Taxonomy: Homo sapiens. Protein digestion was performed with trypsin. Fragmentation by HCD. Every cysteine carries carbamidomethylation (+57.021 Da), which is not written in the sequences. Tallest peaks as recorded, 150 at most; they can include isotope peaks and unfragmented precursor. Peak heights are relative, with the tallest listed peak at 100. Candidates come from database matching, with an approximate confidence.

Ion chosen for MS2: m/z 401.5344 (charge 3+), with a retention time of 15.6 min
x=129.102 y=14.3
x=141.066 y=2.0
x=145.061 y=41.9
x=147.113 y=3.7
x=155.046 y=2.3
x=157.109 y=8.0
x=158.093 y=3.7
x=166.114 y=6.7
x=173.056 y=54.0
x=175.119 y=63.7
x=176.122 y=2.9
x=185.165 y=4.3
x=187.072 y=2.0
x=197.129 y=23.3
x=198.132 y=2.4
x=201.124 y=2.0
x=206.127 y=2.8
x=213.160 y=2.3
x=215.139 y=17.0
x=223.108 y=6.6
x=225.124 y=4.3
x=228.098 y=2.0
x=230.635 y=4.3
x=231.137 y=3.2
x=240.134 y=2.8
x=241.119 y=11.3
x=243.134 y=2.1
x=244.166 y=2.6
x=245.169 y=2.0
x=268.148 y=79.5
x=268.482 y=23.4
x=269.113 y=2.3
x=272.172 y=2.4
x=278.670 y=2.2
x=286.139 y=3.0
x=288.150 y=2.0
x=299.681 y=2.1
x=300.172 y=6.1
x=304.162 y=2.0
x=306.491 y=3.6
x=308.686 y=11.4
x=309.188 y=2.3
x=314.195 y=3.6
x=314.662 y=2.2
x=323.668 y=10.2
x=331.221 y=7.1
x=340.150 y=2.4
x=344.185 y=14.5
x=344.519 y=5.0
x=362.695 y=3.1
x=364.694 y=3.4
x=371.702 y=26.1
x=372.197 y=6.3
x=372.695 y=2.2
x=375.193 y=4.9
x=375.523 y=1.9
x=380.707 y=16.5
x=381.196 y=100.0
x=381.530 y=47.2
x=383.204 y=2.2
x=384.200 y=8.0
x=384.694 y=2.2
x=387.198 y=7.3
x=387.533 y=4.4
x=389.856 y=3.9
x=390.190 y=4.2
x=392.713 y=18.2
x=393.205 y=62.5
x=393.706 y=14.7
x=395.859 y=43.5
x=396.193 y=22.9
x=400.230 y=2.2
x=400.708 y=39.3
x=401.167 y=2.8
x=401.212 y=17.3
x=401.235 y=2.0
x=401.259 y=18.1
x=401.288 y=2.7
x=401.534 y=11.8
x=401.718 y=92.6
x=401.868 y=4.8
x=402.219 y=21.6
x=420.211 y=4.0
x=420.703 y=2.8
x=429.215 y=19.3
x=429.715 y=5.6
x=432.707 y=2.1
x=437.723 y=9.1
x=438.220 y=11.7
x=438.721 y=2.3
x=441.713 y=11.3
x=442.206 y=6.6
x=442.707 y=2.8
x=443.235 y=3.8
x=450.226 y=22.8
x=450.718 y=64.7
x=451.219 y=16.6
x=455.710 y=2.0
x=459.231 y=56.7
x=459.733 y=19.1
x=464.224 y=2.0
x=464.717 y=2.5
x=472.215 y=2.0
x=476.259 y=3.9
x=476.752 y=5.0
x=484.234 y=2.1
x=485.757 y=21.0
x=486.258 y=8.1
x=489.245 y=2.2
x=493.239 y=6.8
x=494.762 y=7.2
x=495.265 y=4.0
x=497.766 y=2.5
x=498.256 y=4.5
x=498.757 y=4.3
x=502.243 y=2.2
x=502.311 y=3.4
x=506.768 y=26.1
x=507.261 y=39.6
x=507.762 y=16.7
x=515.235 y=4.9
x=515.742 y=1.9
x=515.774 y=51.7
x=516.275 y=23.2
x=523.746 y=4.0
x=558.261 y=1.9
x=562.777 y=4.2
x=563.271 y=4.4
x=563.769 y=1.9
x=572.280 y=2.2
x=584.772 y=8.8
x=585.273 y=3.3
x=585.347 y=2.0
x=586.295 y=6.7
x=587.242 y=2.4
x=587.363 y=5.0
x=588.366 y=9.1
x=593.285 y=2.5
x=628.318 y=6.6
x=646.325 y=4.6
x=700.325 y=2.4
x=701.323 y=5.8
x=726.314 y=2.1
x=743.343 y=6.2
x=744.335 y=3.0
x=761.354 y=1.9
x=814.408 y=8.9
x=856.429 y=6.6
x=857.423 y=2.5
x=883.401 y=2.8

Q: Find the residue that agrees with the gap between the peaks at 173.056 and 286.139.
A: The difference is 113.083, which corresponds to leucine or isoleucine (L/I), residue mass 113.084.

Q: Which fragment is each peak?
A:
  175.119 y1
  331.221 y2
  166.114 y2(2+)
  230.635 y3(2+)
  308.686 y4(2+)
  268.148 y6(3+)
  459.231 y7(2+)
  306.491 y7(3+)
  515.774 y8(2+)
  344.185 y8(3+)
  173.056 b1
  286.139 b2
  157.109 y1-H2O
  158.093 y1-NH3
  314.195 y2-NH3
  443.235 y3-NH3
  299.681 y4-H2O(2+)
  300.172 y4-NH3(2+)
  364.694 y5-NH3(2+)
  392.713 y6-H2O(2+)
  393.205 y6-NH3(2+)
  450.226 y7-H2O(2+)
  450.718 y7-NH3(2+)
  506.768 y8-H2O(2+)
  507.261 y8-NH3(2+)
  145.061 a1
  395.859 p-NH3(3+)
  401.534 p(3+)
  187.072 internal GE
  472.215 internal GERE
  176.122 y1 M+1
  268.482 y6(3+) M+1
  309.188 y4(2+) M+1
  344.519 y8(3+) M+1
  393.706 y6-NH3(2+) M+1
  396.193 p-NH3(3+) M+1
  401.868 p(3+) M+1
  451.219 y7-NH3(2+) M+1
  459.733 y7(2+) M+1
  507.762 y8-NH3(2+) M+1
  516.275 y8(2+) M+1

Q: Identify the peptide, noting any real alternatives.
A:
* [+43.0058]-ELDGERERR (98%)